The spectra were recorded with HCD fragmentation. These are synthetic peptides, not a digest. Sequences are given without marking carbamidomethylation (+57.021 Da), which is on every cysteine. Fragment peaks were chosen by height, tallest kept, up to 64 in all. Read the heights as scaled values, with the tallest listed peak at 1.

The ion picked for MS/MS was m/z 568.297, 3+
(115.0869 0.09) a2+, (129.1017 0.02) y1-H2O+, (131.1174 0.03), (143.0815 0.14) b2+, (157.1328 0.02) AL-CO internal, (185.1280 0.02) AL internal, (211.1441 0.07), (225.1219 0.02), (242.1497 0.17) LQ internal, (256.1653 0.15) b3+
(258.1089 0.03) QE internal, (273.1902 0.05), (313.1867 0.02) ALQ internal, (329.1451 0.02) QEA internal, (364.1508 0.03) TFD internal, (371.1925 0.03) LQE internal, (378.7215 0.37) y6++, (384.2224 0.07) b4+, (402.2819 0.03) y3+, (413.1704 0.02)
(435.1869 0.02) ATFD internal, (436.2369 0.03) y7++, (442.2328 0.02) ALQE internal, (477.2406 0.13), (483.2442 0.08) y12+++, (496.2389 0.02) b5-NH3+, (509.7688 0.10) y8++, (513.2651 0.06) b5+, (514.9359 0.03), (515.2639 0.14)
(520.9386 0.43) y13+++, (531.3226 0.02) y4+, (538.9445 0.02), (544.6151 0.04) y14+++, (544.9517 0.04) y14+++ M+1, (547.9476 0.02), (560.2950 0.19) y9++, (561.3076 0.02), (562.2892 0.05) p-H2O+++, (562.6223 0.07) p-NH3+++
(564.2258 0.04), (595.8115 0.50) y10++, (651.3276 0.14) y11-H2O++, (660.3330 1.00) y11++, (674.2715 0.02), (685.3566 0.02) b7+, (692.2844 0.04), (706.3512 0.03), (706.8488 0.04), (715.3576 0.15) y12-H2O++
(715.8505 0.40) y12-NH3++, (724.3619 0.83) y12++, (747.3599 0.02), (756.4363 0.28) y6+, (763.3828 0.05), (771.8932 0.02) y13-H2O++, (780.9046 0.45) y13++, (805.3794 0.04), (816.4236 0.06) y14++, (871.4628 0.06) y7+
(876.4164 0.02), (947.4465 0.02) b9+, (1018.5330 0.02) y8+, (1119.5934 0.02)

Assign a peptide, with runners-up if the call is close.
AALQEATFDPQEVRK
Posterior probability: 99%